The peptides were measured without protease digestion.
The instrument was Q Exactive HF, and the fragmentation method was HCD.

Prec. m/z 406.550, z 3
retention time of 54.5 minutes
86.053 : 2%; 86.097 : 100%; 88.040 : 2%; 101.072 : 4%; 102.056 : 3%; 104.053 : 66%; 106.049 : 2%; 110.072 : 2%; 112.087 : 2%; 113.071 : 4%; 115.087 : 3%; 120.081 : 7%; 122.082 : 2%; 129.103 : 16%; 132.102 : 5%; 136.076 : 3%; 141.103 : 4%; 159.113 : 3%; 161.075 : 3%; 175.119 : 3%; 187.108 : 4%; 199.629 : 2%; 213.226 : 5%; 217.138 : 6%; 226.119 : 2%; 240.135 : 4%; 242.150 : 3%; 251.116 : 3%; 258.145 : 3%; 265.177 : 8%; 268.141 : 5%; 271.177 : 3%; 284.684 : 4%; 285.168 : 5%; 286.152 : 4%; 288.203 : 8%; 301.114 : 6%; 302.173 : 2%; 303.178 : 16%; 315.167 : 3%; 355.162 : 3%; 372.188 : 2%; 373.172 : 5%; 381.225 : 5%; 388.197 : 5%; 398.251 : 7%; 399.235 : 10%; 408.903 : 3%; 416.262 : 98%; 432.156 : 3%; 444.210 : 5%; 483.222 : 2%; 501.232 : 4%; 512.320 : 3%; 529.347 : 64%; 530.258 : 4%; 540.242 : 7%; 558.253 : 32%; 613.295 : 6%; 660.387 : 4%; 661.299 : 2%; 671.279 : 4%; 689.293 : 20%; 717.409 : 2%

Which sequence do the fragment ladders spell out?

Given a precursor m/z of 406.550 and a charge of 3+, the neutral mass equals 1216.628 Da.

For the y series, read from the C-terminus and start from water plus a proton (19.018):
y1 132.102: +113.084 = L/I
y2 288.203: +156.101 = R
y3 416.262: +128.059 = Q
y4 529.347: +113.085 = L/I
y5 660.387: +131.040 = M
y6 717.409: +57.022 = G
MH+ - last y ion: 500.23 = a gap of unknown composition

b series, N-terminal end first, starting from the mass of a proton (1.007):
b2 258.145: +257.138 = a gap consistent with E + K, or R + T
b3 373.172: +115.027 = D
b4 444.210: +71.038 = A
b5 501.232: +57.022 = G
b6 558.253: +57.021 = G
b7 689.293: +131.040 = M

Reading, N- to C-terminus: {257.138}DAGGMLQRL (unresolved stretches are given as masses). Any L could be I.

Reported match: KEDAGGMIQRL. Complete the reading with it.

- KE: calculated 257.138, observed 257.138
Whole peptide: calculated 1216.623 Da, measured 1216.628.

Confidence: high
Identified fragments: y1+ (132.102) | y2+ (288.203) | y3+ (416.262) | y4+ (529.347) | y4++ (265.177) | y5+ (660.387) | y6+ (717.409) | b2+ (258.145) | b3+ (373.172) | b4+ (444.210) | b5+ (501.232) | b6+ (558.253) | b7+ (689.293) | y2-NH3+ (271.177) | y3-H2O+ (398.251) | y3-NH3+ (399.235) | y4-NH3+ (512.320) | b2-H2O+ (240.135) | b3-H2O+ (355.162) | b5-H2O+ (483.222) | b6-H2O+ (540.242) | b7-H2O+ (671.279) | a6+ (530.258) | a7+ (661.299) | internal-IQ (242.150) | internal-QR (285.168) | internal-DAGG (301.114) | imm(L/I) (86.097) | imm(D) (88.040) | imm(Q) (101.072) | imm(E) (102.056) | imm(M) (104.053) | imm(R-NH3) (112.087)